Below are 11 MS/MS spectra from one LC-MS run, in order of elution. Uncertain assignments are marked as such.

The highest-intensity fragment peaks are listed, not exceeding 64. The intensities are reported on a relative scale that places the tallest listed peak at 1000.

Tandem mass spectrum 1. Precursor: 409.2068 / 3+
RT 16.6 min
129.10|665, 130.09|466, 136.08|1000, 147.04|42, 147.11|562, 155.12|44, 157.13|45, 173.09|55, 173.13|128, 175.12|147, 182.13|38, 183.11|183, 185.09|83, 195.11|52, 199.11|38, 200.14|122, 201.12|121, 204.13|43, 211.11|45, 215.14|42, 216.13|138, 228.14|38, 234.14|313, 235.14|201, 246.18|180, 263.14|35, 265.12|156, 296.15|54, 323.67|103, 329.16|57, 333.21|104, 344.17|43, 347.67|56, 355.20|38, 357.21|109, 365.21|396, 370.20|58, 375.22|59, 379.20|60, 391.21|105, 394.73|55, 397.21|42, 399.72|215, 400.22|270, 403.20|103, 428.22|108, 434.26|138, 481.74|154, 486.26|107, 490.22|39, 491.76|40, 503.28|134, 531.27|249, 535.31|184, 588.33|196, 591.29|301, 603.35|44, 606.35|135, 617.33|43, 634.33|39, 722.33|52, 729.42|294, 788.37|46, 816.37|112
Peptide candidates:
1) YVRGDMQEVK at M+1 (firm)
Fragment assignments:
129.10|665 y1-H2O, 130.09|466 y1-NH3, 136.08|1000 Y immonium, 147.04|42 unassigned, 147.11|562 y1, 155.12|44 unassigned, 157.13|45 unassigned, 173.09|55 unassigned, 173.13|128 unassigned, 175.12|147 unassigned, 182.13|38 unassigned, 183.11|183 unassigned, 185.09|83 unassigned, 195.11|52 unassigned, 199.11|38 unassigned, 200.14|122 unassigned, 201.12|121 unassigned, 204.13|43 unassigned, 211.11|45 unassigned, 215.14|42 unassigned, 216.13|138 unassigned, 228.14|38 unassigned, 234.14|313 unassigned, 235.14|201 a2, 246.18|180 y2, 263.14|35 b2, 265.12|156 unassigned, 296.15|54 b5 2+, 323.67|103 unassigned, 329.16|57 RGD internal, 333.21|104 unassigned, 344.17|43 unassigned, 347.67|56 unassigned, 355.20|38 unassigned, 357.21|109 y3-H2O, 365.21|396 unassigned, 370.20|58 unassigned, 375.22|59 y3, 379.20|60 unassigned, 391.21|105 unassigned, 394.73|55 unassigned, 397.21|42 unassigned, 399.72|215 unassigned, 400.22|270 unassigned, 403.20|103 precursor-NH3 3+, 428.22|108 VRGD internal, 434.26|138 unassigned, 481.74|154 y8 2+, 486.26|107 y4-NH3, 490.22|39 b8 2+, 491.76|40 unassigned, 503.28|134 y4, 531.27|249 y9 2+, 535.31|184 unassigned, 588.33|196 unassigned, 591.29|301 b5, 603.35|44 unassigned, 606.35|135 unassigned, 617.33|43 unassigned, 634.33|39 y5, 722.33|52 b6, 729.42|294 unassigned, 788.37|46 y7-H2O, 816.37|112 unassigned

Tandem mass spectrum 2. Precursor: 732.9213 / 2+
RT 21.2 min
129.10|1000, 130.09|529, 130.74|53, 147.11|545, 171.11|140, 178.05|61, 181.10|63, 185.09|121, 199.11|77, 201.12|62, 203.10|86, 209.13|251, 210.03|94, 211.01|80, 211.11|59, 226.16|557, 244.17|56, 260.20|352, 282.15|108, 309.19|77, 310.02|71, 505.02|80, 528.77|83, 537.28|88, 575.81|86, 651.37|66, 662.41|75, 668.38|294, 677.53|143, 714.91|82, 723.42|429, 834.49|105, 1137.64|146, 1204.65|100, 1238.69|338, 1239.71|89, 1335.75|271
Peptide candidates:
1) KPTTTTTATTSILK at M+1 (firm)
Fragment assignments:
129.10|1000 y1-H2O, 130.09|529 y1-NH3, 130.74|53 unassigned, 147.11|545 y1, 171.11|140 PT-CO internal, 178.05|61 unassigned, 181.10|63 PT-H2O internal, 185.09|121 TT-H2O internal, 199.11|77 PT internal, 201.12|62 SI internal, 203.10|86 TT internal, 209.13|251 b2-NH3, 210.03|94 unassigned, 211.01|80 unassigned, 211.11|59 unassigned, 226.16|557 b2, 244.17|56 unassigned, 260.20|352 y2, 282.15|108 unassigned, 309.19|77 b3-H2O, 310.02|71 unassigned, 505.02|80 unassigned, 528.77|83 unassigned, 537.28|88 b11-H2O 2+, 575.81|86 unassigned, 651.37|66 unassigned, 662.41|75 y6, 668.38|294 y13 2+, 677.53|143 unassigned, 714.91|82 unassigned, 723.42|429 precursor-H2O 2+, 834.49|105 y8, 1137.64|146 y11, 1204.65|100 b12, 1238.69|338 y12, 1239.71|89 unassigned, 1335.75|271 y13

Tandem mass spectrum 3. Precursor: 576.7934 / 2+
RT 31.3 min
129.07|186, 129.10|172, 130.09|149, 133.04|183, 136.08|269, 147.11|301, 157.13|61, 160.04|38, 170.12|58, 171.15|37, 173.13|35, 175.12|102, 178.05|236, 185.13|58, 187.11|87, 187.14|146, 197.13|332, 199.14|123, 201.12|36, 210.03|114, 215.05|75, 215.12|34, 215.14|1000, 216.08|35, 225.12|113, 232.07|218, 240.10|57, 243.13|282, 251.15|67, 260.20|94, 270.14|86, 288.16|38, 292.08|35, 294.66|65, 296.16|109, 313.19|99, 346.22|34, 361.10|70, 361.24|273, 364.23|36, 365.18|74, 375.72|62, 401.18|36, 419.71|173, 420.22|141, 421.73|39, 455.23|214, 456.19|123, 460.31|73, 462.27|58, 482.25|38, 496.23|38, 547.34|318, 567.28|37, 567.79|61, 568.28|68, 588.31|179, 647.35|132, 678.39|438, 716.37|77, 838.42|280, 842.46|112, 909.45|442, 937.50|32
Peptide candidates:
1) EIAC[Carbamidomethyl]MSVTIK at M+1 (firm)
Fragment assignments:
129.07|186 unassigned, 129.10|172 y1-H2O, 130.09|149 y1-NH3, 133.04|183 C(cam) immonium, 136.08|269 unassigned, 147.11|301 y1, 157.13|61 IA-CO internal, 160.04|38 unassigned, 170.12|58 unassigned, 171.15|37 unassigned, 173.13|35 VT-CO internal, 175.12|102 unassigned, 178.05|236 unassigned, 185.13|58 IA internal, 187.11|87 SV internal, 187.14|146 unassigned, 197.13|332 unassigned, 199.14|123 unassigned, 201.12|36 VT internal, 210.03|114 unassigned, 215.05|75 unassigned, 215.12|34 unassigned, 215.14|1000 a2, 216.08|35 unassigned, 225.12|113 b2-H2O, 232.07|218 AC[Carbamidomethyl] internal, 240.10|57 unassigned, 243.13|282 b2, 251.15|67 unassigned, 260.20|94 y2, 270.14|86 SVT-H2O internal, 288.16|38 SVT internal, 292.08|35 C[Carbamidomethyl]M internal, 294.66|65 unassigned, 296.16|109 b3-H2O, 313.19|99 unassigned, 346.22|34 unassigned, 361.10|70 unassigned, 361.24|273 y3, 364.23|36 unassigned, 365.18|74 unassigned, 375.72|62 unassigned, 401.18|36 unassigned, 419.71|173 y7 2+, 420.22|141 unassigned, 421.73|39 unassigned, 455.23|214 y8 2+, 456.19|123 b4-H2O, 460.31|73 y4, 462.27|58 unassigned, 482.25|38 unassigned, 496.23|38 unassigned, 547.34|318 y5, 567.28|37 precursor-H2O 2+, 567.79|61 precursor-H2O 2+ M+1, 568.28|68 unassigned, 588.31|179 unassigned, 647.35|132 unassigned, 678.39|438 y6, 716.37|77 unassigned, 838.42|280 y7, 842.46|112 unassigned, 909.45|442 y8, 937.50|32 unassigned

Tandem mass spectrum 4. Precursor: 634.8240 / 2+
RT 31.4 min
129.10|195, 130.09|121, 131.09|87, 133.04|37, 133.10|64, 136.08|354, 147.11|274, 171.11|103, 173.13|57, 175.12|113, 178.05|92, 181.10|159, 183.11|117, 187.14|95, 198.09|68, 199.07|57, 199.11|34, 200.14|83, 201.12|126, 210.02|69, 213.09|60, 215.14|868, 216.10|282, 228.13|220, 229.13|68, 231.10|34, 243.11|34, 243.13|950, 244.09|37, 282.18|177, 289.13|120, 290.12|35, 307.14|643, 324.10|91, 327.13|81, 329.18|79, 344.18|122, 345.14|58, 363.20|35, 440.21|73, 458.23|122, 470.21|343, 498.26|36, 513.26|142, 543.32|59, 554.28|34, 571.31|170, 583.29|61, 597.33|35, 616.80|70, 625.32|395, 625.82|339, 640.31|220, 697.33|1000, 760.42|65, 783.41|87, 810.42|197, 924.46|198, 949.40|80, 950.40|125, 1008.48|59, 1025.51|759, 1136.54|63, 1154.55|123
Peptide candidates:
1) IETNLGGLYC[Carbamidomethyl]K at M+1 (firm)
Fragment assignments:
129.10|195 y1-H2O, 130.09|121 y1-NH3, 131.09|87 unassigned, 133.04|37 C(cam) immonium, 133.10|64 unassigned, 136.08|354 Y immonium, 147.11|274 y1, 171.11|103 LG internal, 173.13|57 unassigned, 175.12|113 unassigned, 178.05|92 unassigned, 181.10|159 unassigned, 183.11|117 unassigned, 187.14|95 unassigned, 198.09|68 TN-H2O internal, 199.07|57 unassigned, 199.11|34 unassigned, 200.14|83 NL-CO internal, 201.12|126 unassigned, 210.02|69 unassigned, 213.09|60 ET-H2O internal, 215.14|868 a2, 216.10|282 TN internal, 228.13|220 NL internal, 229.13|68 unassigned, 231.10|34 ET internal, 243.11|34 unassigned, 243.13|950 b2, 244.09|37 unassigned, 282.18|177 unassigned, 289.13|120 y2-H2O, 290.12|35 y2-NH3, 307.14|643 y2, 324.10|91 YC[Carbamidomethyl] internal, 327.13|81 ETN-H2O internal, 329.18|79 TNL internal, 344.18|122 b3, 345.14|58 ETN internal, 363.20|35 unassigned, 440.21|73 b4-H2O, 458.23|122 b4, 470.21|343 y3, 498.26|36 unassigned, 513.26|142 y9 2+, 543.32|59 a5, 554.28|34 b5-NH3, 571.31|170 b5, 583.29|61 y4, 597.33|35 unassigned, 616.80|70 unassigned, 625.32|395 unassigned, 625.82|339 unassigned, 640.31|220 y5, 697.33|1000 y6, 760.42|65 unassigned, 783.41|87 unassigned, 810.42|197 y7, 924.46|198 y8, 949.40|80 unassigned, 950.40|125 unassigned, 1008.48|59 y9-NH3, 1025.51|759 y9, 1136.54|63 y10-H2O, 1154.55|123 y10

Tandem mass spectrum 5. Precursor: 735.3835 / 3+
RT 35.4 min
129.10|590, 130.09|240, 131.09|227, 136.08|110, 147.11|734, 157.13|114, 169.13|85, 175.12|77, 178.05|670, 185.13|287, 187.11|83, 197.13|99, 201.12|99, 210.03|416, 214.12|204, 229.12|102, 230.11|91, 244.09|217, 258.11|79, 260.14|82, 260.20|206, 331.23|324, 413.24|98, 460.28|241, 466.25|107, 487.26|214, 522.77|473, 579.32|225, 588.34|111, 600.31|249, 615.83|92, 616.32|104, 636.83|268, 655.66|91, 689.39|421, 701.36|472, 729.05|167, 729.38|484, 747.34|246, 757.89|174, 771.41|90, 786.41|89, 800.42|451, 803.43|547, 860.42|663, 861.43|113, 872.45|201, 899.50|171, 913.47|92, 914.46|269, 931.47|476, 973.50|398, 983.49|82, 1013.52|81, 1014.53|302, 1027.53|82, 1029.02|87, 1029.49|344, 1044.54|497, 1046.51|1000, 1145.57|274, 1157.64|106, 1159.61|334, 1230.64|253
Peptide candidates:
1) MKQEETIIALDQNTQEALK at M+1 (firm)
Fragment assignments:
129.10|590 y1-H2O, 130.09|240 y1-NH3, 131.09|227 unassigned, 136.08|110 unassigned, 147.11|734 y1, 157.13|114 IA-CO internal, 169.13|85 unassigned, 175.12|77 unassigned, 178.05|670 unassigned, 185.13|287 IA internal, 187.11|83 unassigned, 197.13|99 unassigned, 201.12|99 LD-CO internal, 210.03|416 unassigned, 214.12|204 unassigned, 229.12|102 LD internal, 230.11|91 TQ internal, 244.09|217 DQ internal, 258.11|79 QE internal, 260.14|82 b2, 260.20|206 y2, 331.23|324 y3, 413.24|98 IALD internal, 460.28|241 y4, 466.25|107 y8 2+, 487.26|214 b8 2+, 522.77|473 b9 2+, 579.32|225 b10 2+, 588.34|111 y5, 600.31|249 unassigned, 615.83|92 y11 2+, 616.32|104 y11 2+ M+1, 636.83|268 b11 2+, 655.66|91 unassigned, 689.39|421 y6, 701.36|472 unassigned, 729.05|167 precursor-H2O 3+, 729.38|484 precursor-NH3 3+, 747.34|246 b6, 757.89|174 b13 2+, 771.41|90 unassigned, 786.41|89 y7-NH3, 800.42|451 unassigned, 803.43|547 y7, 860.42|663 b7, 861.43|113 unassigned, 872.45|201 b15 2+, 899.50|171 unassigned, 913.47|92 y8-H2O, 914.46|269 y8-NH3, 931.47|476 y8, 973.50|398 b8, 983.49|82 unassigned, 1013.52|81 unassigned, 1014.53|302 unassigned, 1027.53|82 b9-NH3, 1029.02|87 b18 2+, 1029.49|344 y9-NH3, 1044.54|497 b9, 1046.51|1000 y9, 1145.57|274 unassigned, 1157.64|106 b10, 1159.61|334 y10, 1230.64|253 y11

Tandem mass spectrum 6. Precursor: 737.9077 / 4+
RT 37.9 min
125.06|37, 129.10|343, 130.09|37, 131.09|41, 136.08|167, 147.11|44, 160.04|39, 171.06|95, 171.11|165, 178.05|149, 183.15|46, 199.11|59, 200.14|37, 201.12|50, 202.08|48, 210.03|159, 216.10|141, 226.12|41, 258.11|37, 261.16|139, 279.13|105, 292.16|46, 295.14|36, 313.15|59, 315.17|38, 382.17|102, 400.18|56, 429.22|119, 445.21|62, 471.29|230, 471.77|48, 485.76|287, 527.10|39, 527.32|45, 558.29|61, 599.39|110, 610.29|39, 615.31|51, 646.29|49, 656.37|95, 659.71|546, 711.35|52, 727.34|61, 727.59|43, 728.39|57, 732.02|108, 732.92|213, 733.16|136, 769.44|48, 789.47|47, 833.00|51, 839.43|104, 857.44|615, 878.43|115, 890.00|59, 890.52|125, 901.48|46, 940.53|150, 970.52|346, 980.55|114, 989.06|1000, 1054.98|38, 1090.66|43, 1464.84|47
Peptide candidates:
1) SNKDLGLEIPTNSITSSVSLYKKPLNK at M+2 (firm)
Fragment assignments:
125.06|37 unassigned, 129.10|343 y1-H2O, 130.09|37 y1-NH3, 131.09|41 unassigned, 136.08|167 Y immonium, 147.11|44 y1, 160.04|39 unassigned, 171.06|95 unassigned, 171.11|165 LG internal, 178.05|149 unassigned, 183.15|46 unassigned, 199.11|59 PT internal, 200.14|37 unassigned, 201.12|50 SI internal, 202.08|48 b2, 210.03|159 unassigned, 216.10|141 TN internal, 226.12|41 unassigned, 258.11|37 unassigned, 261.16|139 y2, 279.13|105 unassigned, 292.16|46 YK internal, 295.14|36 unassigned, 313.15|59 b3-NH3, 315.17|38 NSI internal, 382.17|102 unassigned, 400.18|56 PTNS internal, 429.22|119 b8 2+, 445.21|62 b4, 471.29|230 y4, 471.77|48 unassigned, 485.76|287 b9 2+, 527.10|39 unassigned, 527.32|45 unassigned, 558.29|61 b5, 599.39|110 y5, 610.29|39 unassigned, 615.31|51 b6, 646.29|49 unassigned, 656.37|95 unassigned, 659.71|546 y18 3+, 711.35|52 unassigned, 727.34|61 unassigned, 727.59|43 unassigned, 728.39|57 b7, 732.02|108 unassigned, 732.92|213 y13 2+, 733.16|136 precursor-NH3 4+, 769.44|48 unassigned, 789.47|47 y14 2+, 833.00|51 unassigned, 839.43|104 b8-H2O, 857.44|615 b8, 878.43|115 unassigned, 890.00|59 y16 2+, 890.52|125 unassigned, 901.48|46 unassigned, 940.53|150 y17 2+, 970.52|346 b9, 980.55|114 y18-NH3 2+, 989.06|1000 y18 2+, 1054.98|38 unassigned, 1090.66|43 y9, 1464.84|47 y13

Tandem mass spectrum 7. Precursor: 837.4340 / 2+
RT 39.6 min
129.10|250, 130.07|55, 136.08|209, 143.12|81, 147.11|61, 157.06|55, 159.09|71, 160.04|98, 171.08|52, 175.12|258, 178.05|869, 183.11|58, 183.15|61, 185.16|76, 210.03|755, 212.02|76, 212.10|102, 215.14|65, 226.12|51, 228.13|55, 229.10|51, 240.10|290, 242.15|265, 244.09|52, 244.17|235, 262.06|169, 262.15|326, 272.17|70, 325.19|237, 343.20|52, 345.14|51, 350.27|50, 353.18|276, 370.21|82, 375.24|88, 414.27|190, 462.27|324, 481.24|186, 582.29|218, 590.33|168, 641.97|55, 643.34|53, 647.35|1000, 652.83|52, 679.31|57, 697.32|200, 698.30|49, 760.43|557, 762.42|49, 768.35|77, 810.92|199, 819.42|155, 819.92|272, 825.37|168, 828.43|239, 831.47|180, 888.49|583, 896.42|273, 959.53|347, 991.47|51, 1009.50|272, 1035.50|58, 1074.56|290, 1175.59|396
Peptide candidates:
1) QQIQTDAGALGQSLSR at M+1 (firm)
Fragment assignments:
129.10|250 unassigned, 130.07|55 unassigned, 136.08|209 unassigned, 143.12|81 unassigned, 147.11|61 unassigned, 157.06|55 unassigned, 159.09|71 unassigned, 160.04|98 unassigned, 171.08|52 unassigned, 175.12|258 y1, 178.05|869 unassigned, 183.11|58 unassigned, 183.15|61 unassigned, 185.16|76 unassigned, 210.03|755 unassigned, 212.02|76 unassigned, 212.10|102 unassigned, 215.14|65 unassigned, 226.12|51 unassigned, 228.13|55 unassigned, 229.10|51 unassigned, 240.10|290 b2-NH3, 242.15|265 QI internal, 244.09|52 DAG internal, 244.17|235 unassigned, 262.06|169 unassigned, 262.15|326 y2, 272.17|70 unassigned, 325.19|237 IQT-H2O internal, 343.20|52 IQT internal, 345.14|51 QTD internal, 350.27|50 unassigned, 353.18|276 b3-NH3, 370.21|82 b3, 375.24|88 y3, 414.27|190 unassigned, 462.27|324 y4, 481.24|186 b4-NH3, 582.29|218 b5-NH3, 590.33|168 y5, 641.97|55 unassigned, 643.34|53 unassigned, 647.35|1000 y6, 652.83|52 unassigned, 679.31|57 unassigned, 697.32|200 b6-NH3, 698.30|49 unassigned, 760.43|557 y7, 762.42|49 unassigned, 768.35|77 b7-NH3, 810.92|199 unassigned, 819.42|155 unassigned, 819.92|272 unassigned, 825.37|168 b8-NH3, 828.43|239 precursor-NH3 2+, 831.47|180 y8, 888.49|583 y9, 896.42|273 b9-NH3, 959.53|347 y10, 991.47|51 unassigned, 1009.50|272 b10-NH3, 1035.50|58 unassigned, 1074.56|290 y11, 1175.59|396 y12

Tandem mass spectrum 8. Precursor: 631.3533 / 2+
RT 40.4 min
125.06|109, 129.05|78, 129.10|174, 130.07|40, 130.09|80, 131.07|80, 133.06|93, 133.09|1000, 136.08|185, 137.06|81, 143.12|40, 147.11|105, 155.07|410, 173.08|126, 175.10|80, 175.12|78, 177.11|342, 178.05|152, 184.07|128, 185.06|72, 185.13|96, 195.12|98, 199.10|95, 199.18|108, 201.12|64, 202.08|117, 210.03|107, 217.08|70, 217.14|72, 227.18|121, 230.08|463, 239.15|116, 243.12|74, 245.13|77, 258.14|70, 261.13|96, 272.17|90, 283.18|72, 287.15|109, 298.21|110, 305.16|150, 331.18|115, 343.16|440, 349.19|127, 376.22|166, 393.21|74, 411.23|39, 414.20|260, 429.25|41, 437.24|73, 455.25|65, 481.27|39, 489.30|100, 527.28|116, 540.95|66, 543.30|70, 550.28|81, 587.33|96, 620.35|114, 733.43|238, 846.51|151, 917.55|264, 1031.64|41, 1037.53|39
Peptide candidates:
1) NDIAIIMITQK at M+2 (good)
Fragment assignments:
125.06|109 unassigned, 129.05|78 unassigned, 129.10|174 y1-H2O, 130.07|40 unassigned, 130.09|80 y1-NH3, 131.07|80 unassigned, 133.06|93 unassigned, 133.09|1000 unassigned, 136.08|185 unassigned, 137.06|81 unassigned, 143.12|40 unassigned, 147.11|105 y1, 155.07|410 unassigned, 173.08|126 unassigned, 175.10|80 unassigned, 175.12|78 unassigned, 177.11|342 unassigned, 178.05|152 unassigned, 184.07|128 unassigned, 185.06|72 unassigned, 185.13|96 unassigned, 195.12|98 unassigned, 199.10|95 unassigned, 199.18|108 unassigned, 201.12|64 unassigned, 202.08|117 a2, 210.03|107 unassigned, 217.08|70 unassigned, 217.14|72 unassigned, 227.18|121 unassigned, 230.08|463 b2, 239.15|116 unassigned, 243.12|74 unassigned, 245.13|77 unassigned, 258.14|70 y2-NH3, 261.13|96 unassigned, 272.17|90 unassigned, 283.18|72 unassigned, 287.15|109 unassigned, 298.21|110 IAI internal, 305.16|150 unassigned, 331.18|115 unassigned, 343.16|440 b3, 349.19|127 unassigned, 376.22|166 y3, 393.21|74 unassigned, 411.23|39 unassigned, 414.20|260 b4, 429.25|41 AIIM internal, 437.24|73 unassigned, 455.25|65 unassigned, 481.27|39 unassigned, 489.30|100 y4, 527.28|116 b5, 540.95|66 unassigned, 543.30|70 unassigned, 550.28|81 unassigned, 587.33|96 unassigned, 620.35|114 y5, 733.43|238 y6, 846.51|151 y7, 917.55|264 y8, 1031.64|41 unassigned, 1037.53|39 unassigned

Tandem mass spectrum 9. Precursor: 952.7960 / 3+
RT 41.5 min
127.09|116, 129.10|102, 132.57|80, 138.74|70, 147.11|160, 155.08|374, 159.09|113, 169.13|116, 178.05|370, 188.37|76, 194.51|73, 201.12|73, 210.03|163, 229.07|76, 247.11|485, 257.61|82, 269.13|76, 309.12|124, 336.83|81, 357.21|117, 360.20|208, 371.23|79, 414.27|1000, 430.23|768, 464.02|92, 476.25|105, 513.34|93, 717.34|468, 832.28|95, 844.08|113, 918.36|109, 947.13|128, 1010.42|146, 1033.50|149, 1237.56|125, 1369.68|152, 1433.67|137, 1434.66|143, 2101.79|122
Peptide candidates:
1) GPNGPPTAVGAQHSQC[Carbamidomethyl]FAAWYGSVPGLK at M+2 (tentative)
Fragment assignments:
127.09|116 a2, 129.10|102 y1-H2O, 132.57|80 unassigned, 138.74|70 unassigned, 147.11|160 y1, 155.08|374 b2, 159.09|113 W immonium, 169.13|116 unassigned, 178.05|370 unassigned, 188.37|76 unassigned, 194.51|73 unassigned, 201.12|73 unassigned, 210.03|163 unassigned, 229.07|76 unassigned, 247.11|485 unassigned, 257.61|82 unassigned, 269.13|76 b3, 309.12|124 b4-NH3, 336.83|81 unassigned, 357.21|117 unassigned, 360.20|208 unassigned, 371.23|79 unassigned, 414.27|1000 y4, 430.23|768 unassigned, 464.02|92 unassigned, 476.25|105 unassigned, 513.34|93 y5, 717.34|468 unassigned, 832.28|95 unassigned, 844.08|113 unassigned, 918.36|109 unassigned, 947.13|128 unassigned, 1010.42|146 unassigned, 1033.50|149 unassigned, 1237.56|125 unassigned, 1369.68|152 unassigned, 1433.67|137 unassigned, 1434.66|143 unassigned, 2101.79|122 unassigned

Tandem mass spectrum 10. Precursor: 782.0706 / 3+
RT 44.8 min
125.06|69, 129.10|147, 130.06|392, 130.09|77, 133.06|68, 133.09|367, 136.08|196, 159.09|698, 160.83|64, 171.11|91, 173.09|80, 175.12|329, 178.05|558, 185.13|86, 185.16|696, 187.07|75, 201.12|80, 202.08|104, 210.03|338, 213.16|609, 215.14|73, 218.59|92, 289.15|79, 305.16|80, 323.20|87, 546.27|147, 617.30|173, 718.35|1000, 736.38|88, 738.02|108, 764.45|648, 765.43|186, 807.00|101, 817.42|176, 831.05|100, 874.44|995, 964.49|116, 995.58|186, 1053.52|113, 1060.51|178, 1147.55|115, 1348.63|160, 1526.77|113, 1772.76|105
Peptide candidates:
1) VLADSPSILVSNSWGVTANQER at M+1 (good)
Fragment assignments:
125.06|69 unassigned, 129.10|147 unassigned, 130.06|392 unassigned, 130.09|77 unassigned, 133.06|68 unassigned, 133.09|367 unassigned, 136.08|196 unassigned, 159.09|698 W immonium, 160.83|64 unassigned, 171.11|91 unassigned, 173.09|80 TA internal, 175.12|329 y1, 178.05|558 unassigned, 185.13|86 LA internal, 185.16|696 a2, 187.07|75 AD internal, 201.12|80 SI internal, 202.08|104 SN internal, 210.03|338 unassigned, 213.16|609 b2, 215.14|73 unassigned, 218.59|92 unassigned, 289.15|79 unassigned, 305.16|80 unassigned, 323.20|87 unassigned, 546.27|147 y4, 617.30|173 y5, 718.35|1000 y6, 736.38|88 unassigned, 738.02|108 unassigned, 764.45|648 unassigned, 765.43|186 b8-H2O, 807.00|101 unassigned, 817.42|176 y7, 831.05|100 unassigned, 874.44|995 y8, 964.49|116 y18-NH3 2+, 995.58|186 b10, 1053.52|113 unassigned, 1060.51|178 y9, 1147.55|115 y10, 1348.63|160 y12, 1526.77|113 b15, 1772.76|105 unassigned

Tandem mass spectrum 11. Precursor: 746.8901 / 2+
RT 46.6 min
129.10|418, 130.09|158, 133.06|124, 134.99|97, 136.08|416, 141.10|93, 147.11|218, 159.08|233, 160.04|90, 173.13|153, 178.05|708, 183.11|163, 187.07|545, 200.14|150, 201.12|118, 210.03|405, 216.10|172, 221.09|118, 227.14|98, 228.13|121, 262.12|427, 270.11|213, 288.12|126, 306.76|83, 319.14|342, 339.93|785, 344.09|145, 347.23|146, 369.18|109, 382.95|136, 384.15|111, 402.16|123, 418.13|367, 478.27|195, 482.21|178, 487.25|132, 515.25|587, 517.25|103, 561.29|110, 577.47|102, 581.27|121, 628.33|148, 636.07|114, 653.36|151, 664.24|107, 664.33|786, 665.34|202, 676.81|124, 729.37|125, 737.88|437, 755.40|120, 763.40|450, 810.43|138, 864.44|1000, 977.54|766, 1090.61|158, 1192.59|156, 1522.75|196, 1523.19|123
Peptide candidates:
1) DATNLLTVGEMSLK at M+1 (firm)
Fragment assignments:
129.10|418 y1-H2O, 130.09|158 y1-NH3, 133.06|124 unassigned, 134.99|97 unassigned, 136.08|416 unassigned, 141.10|93 unassigned, 147.11|218 y1, 159.08|233 a2, 160.04|90 unassigned, 173.13|153 TV-CO internal, 178.05|708 unassigned, 183.11|163 TV-H2O internal, 187.07|545 b2, 200.14|150 NL-CO internal, 201.12|118 TV internal, 210.03|405 unassigned, 216.10|172 TN internal, 221.09|118 unassigned, 227.14|98 unassigned, 228.13|121 NL internal, 262.12|427 unassigned, 270.11|213 b3-H2O, 288.12|126 b3, 306.76|83 unassigned, 319.14|342 unassigned, 339.93|785 unassigned, 344.09|145 unassigned, 347.23|146 y3, 369.18|109 unassigned, 382.95|136 unassigned, 384.15|111 b4-H2O, 402.16|123 b4, 418.13|367 unassigned, 478.27|195 y4, 482.21|178 unassigned, 487.25|132 a5, 515.25|587 b5, 517.25|103 unassigned, 561.29|110 unassigned, 577.47|102 unassigned, 581.27|121 unassigned, 628.33|148 b6, 636.07|114 unassigned, 653.36|151 y12 2+, 664.24|107 unassigned, 664.33|786 y6, 665.34|202 unassigned, 676.81|124 unassigned, 729.37|125 b7, 737.88|437 precursor-NH3 2+, 755.40|120 unassigned, 763.40|450 y7, 810.43|138 b8-H2O, 864.44|1000 y8, 977.54|766 y9, 1090.61|158 y10, 1192.59|156 unassigned, 1522.75|196 unassigned, 1523.19|123 unassigned

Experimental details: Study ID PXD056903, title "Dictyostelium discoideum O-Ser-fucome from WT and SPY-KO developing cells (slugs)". The sample was taken from Dictyostelium discoideum. Sample conditions: strain: AX3; genotype: wild type; treatment: immunoprecipitation with anti-O-Ser-fucose antibody; extract: anti-FOS immunoprecipitate. For digestion, trypsin was used. Setup: Q Exactive Plus, HCD.